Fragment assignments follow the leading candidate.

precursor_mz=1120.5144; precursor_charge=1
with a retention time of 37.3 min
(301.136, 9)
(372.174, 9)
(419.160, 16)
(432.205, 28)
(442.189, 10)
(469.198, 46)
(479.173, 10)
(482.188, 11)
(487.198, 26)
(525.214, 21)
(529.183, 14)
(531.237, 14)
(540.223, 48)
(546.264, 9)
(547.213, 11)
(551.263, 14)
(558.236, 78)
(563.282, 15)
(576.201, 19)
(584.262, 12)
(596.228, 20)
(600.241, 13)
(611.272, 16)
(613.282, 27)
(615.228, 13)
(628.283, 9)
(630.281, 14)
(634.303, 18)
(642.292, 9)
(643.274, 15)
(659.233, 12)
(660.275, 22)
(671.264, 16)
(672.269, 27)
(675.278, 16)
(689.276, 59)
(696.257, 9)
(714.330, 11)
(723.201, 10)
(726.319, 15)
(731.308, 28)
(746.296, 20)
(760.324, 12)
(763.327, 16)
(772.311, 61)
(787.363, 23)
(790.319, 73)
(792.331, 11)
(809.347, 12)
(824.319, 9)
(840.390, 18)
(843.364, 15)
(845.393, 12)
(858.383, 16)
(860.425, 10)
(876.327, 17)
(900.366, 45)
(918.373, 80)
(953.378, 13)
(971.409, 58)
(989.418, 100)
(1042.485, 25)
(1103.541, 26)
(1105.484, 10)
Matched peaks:
563.282 → y5+
372.174 → b3+ +EEL
487.198 → b4+ +D
558.236 → b5+ +A
689.276 → b6+ +M
790.319 → b7+ +T
918.373 → b8+ +Q
989.418 → b9+ +A
845.393 → y8-NH3+
540.223 → b5-H2O+
671.264 → b6-H2O+
772.311 → b7-H2O+
900.366 → b8-H2O+
971.409 → b9-H2O+
419.160 → internal DAMT
First choice: EELDAMTQAL
Probability: 0.99
Chemical formula: C46H77N11O19S; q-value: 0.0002; Protein: Protein PML (PML, P29590); Taxon: Homo sapiens; Measured neutral mass: 1119.507 Da; Order taken from the database: E1-L3

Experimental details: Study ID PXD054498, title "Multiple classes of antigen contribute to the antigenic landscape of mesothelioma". The sample was taken from Homo sapiens. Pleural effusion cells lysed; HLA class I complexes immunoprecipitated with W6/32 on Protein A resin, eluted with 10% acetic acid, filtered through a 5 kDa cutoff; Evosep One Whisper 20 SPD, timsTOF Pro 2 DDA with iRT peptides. Sample details: material: pleural effusion cells; clinical group: epithelioid malignant pleural mesothelioma; extract: HLA class I peptides (W6/32 immunoprecipitation). The samples were not digested with a protease. Run on Bruker Daltonics timsTOF series.